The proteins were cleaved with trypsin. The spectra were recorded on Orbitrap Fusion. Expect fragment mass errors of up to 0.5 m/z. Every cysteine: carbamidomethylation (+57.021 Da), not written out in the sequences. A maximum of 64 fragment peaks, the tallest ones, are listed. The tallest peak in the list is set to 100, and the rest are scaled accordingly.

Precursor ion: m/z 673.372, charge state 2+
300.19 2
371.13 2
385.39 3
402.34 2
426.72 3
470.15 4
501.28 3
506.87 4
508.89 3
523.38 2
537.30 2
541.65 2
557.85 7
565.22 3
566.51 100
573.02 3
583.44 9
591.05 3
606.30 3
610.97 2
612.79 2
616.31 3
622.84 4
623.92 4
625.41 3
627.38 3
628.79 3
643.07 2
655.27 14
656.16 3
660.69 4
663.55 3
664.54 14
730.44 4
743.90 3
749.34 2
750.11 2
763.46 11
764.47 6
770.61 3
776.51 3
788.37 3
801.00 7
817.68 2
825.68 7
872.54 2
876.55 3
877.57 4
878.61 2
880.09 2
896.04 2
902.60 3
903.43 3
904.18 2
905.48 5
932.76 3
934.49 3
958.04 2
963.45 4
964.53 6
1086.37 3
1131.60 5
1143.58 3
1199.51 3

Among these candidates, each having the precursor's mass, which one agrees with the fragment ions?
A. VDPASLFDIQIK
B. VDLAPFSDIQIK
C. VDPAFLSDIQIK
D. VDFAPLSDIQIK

A: VDPASLFDIQIK. Match counts for b and y ions: 14 for A, 10 for B, 11 for C and 10 for D.

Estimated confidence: 0.99
Peak labels: 566.51 (y10++), 664.54 (precursor-H2O++), 763.46 (y6), 583.44 (b6), 764.47 (y6 isotope), 1131.60 (y10), 963.45 (y8), 470.15 (b5), 730.44 (b7), 501.28 (y4), 876.55 (y7), 1199.51 (b11), 616.31 (y5), 565.22 (b6-H2O)